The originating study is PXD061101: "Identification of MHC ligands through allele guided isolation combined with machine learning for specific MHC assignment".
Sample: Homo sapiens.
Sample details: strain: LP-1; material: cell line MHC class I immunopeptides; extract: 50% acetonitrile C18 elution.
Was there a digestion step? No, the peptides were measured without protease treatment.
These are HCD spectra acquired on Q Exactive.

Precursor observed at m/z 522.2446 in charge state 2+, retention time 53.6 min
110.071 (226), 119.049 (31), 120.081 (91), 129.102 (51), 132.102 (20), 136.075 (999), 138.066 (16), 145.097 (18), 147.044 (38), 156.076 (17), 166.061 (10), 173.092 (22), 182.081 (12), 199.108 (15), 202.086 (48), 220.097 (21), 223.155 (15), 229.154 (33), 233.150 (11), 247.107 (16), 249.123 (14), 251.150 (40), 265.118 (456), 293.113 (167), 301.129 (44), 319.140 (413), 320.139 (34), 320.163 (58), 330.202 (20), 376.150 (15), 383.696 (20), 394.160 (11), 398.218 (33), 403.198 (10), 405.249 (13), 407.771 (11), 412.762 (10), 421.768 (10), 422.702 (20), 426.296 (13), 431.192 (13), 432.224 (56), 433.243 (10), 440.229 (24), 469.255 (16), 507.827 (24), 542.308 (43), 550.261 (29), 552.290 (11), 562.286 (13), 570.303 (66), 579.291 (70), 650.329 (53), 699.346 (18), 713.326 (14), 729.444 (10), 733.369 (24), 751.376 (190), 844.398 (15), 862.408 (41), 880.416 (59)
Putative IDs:
  YETAFIHY (confidence 99%)
Modified residues: none; Elemental formula: C51H66N10O14; Calculated mass: 1042.4760 Da; Protein: Protein sel-1 homolog 1 (SEL1L, Q9UBV2); Order not shown by the fragments: none
Ion assignments: 110.071 imm. H, 120.081 imm. F, 136.075 imm. Y, 145.097 internal-TA-CO, 173.092 internal-TA, 182.081 y1, 223.155 internal-IH-CO, 251.150 internal-IH, 265.118 a2, 293.113 b2, 301.129 y2-H2O, 319.140 y2, 320.163 internal-TAF, 376.150 b3-H2O, 394.160 b3, 398.218 internal-FIH, 422.702 b7-H2O^2, 432.224 y3, 433.243 internal-TAFI, 469.255 internal-AFIH, 579.291 y4, 650.329 y5, 733.369 y6-H2O, 751.376 y6, 844.398 b7-H2O, 862.408 b7, 880.416 y7